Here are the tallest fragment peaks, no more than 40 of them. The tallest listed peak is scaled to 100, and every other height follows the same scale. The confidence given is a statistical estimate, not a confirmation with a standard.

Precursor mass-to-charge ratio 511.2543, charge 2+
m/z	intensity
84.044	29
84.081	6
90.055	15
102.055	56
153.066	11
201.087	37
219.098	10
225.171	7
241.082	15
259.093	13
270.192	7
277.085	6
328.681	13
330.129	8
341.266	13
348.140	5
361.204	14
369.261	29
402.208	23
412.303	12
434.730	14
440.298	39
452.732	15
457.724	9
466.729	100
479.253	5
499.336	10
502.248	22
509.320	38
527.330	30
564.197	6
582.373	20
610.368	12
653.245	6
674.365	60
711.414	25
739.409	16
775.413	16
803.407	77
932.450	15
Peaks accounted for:
* 90.055 = y1
* 219.098 = y2
* 348.140 = y3
* 653.245 = y6
* 270.192 = b2
* 369.261 = b3
* 440.298 = b4
* 527.330 = b5
* 674.365 = b6
* 803.407 = b7
* 402.208 = b7^2
* 932.450 = b8
* 466.729 = b8^2
* 201.087 = y2-H2O
* 330.129 = y3-H2O
* 564.197 = y5-H2O
* 509.320 = b5-H2O
* 610.368 = b6-CH4SO
* 328.681 = b6-H2O^2
* 739.409 = b7-CH4SO
* 457.724 = b8-H2O^2
* 341.266 = a3
* 412.303 = a4
* 499.336 = a5
* 775.413 = a7
* 479.253 = parent-CH4SO^2
* 502.248 = parent-H2O^2
* 241.082 = int EE-H2O
* 259.093 = int EE
* 277.085 = int M(ox)E
* 84.044 = imm E-H2O
* 102.055 = imm E
Interpretation: RLVASM(ox)EEA
Est. probability: 0.99
Intensity explained: 87%; Bond coverage: 7 of 8; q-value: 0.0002; Order not fixed by the main ion series: R1-L2

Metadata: The sample is from Homo sapiens. Sample conditions: run type: fraction series; strain: SK-N-MC expressing HLA-A*02:01; material: cells; health: Ewing sarcoma; treatment: interferon gamma; dose: 100 IU/mL; time: 24 h; extract: HLA class I peptides (bb7.2 immunoprecipitation); fraction: 4. Enzyme: none (no digestion step). Instrument: Orbitrap Fusion; fragmentation: HCD.